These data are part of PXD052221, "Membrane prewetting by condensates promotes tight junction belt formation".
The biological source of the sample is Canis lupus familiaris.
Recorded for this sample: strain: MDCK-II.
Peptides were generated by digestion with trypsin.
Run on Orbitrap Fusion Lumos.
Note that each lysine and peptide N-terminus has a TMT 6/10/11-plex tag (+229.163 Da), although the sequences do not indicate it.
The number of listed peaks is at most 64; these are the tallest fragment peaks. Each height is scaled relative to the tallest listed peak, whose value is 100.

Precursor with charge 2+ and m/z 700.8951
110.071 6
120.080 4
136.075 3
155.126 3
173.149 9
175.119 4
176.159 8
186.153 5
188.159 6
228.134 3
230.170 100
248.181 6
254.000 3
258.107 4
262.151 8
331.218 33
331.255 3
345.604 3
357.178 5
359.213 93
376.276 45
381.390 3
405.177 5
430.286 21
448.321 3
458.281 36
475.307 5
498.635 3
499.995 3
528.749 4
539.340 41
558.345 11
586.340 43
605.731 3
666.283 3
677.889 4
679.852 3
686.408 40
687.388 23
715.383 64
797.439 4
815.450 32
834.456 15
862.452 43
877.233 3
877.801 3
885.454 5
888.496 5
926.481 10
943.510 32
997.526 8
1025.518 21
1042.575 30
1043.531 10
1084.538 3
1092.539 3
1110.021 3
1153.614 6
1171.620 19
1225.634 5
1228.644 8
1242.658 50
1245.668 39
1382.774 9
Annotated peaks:
m/z 376.276: y1 +K
m/z 539.340: y2 +Y
m/z 686.408: y3 +F
m/z 815.450: y4 +E
m/z 943.510: y5 +Q
m/z 1042.575: y6 +V
m/z 359.213: b1 +E
m/z 458.281: b2 +V
m/z 586.340: b3 +Q
m/z 715.383: b4 +E
m/z 862.452: b5 +F
m/z 1025.518: b6 +Y
m/z 797.439: y4-18
m/z 926.481: y5-17
m/z 331.218: a1
m/z 430.286: a2
m/z 558.345: a3
m/z 687.388: a4
m/z 834.456: a5
m/z 997.526: a6
m/z 228.134: int(VQ)
m/z 258.107: int(QE)
m/z 357.178: int(VQE)
m/z 405.177: int(QEF)
m/z 120.080: imm F
m/z 136.075: imm Y
m/z 230.170: cleaved tag
What it could be:
- EVQEFYK: confident, 99%
Elemental formula: C60[13C]8H103N11[15N]2O18
Share of listed intensity explained: 74%
Bond coverage: 6 of 6
From protein: Tetraspanin (CD9, A0A8C0TCZ9)
Residues: 142-148
Organism: Canis lupus
Measured neutral mass: 1399.776 Da
Order not fixed by the main ion series: none